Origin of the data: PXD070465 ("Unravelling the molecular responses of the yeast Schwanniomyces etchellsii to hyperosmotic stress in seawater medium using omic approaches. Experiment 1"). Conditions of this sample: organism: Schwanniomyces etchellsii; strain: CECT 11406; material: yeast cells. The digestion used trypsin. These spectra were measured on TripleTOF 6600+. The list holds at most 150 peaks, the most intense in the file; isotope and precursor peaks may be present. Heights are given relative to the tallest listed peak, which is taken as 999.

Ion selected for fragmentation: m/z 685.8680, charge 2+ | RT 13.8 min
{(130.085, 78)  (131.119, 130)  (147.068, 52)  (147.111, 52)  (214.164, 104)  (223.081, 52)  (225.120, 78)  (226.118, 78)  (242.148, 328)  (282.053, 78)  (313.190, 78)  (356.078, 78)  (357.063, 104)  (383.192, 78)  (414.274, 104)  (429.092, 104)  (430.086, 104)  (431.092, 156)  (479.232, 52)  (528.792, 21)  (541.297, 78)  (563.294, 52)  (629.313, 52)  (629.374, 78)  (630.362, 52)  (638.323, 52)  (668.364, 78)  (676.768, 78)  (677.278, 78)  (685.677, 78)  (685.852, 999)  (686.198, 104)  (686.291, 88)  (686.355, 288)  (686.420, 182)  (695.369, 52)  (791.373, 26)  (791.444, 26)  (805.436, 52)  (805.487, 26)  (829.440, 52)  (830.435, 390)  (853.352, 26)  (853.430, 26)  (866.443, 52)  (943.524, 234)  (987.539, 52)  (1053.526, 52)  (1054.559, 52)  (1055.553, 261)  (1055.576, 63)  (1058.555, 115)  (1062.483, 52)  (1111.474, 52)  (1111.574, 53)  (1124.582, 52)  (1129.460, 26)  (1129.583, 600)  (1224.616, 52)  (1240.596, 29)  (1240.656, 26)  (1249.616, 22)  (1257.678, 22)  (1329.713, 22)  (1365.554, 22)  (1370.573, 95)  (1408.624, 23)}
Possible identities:
#1 IQADLSNTNPGLK: very high
Modifications: none
Molecular formula: C58H99N17O21
Calculated monoisotopic mass: 1369.7201 Da
Intensity explained: 35%
Backbone bonds with an ion: 8 of 12
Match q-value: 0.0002
Measured neutral mass: 1369.721 Da
Order taken from the database: S6-N7, T8-N9, P10-L12
Peak labels: 1129.58 = y11 | 830.44 = y8 | 242.15 = b2 | 943.52 = y9 | 1058.56 = y10 | 414.27 = y4 | 130.09 = y1-NH3 | 225.12 = b2-NH3 | 313.19 = b3 | 541.30 = b5 | 629.37 = y6 | 1111.57 = y11-H2O | 147.11 = y1 | 629.31 = y12++ | 1224.62 = b12 | 1240.60 = y12-NH3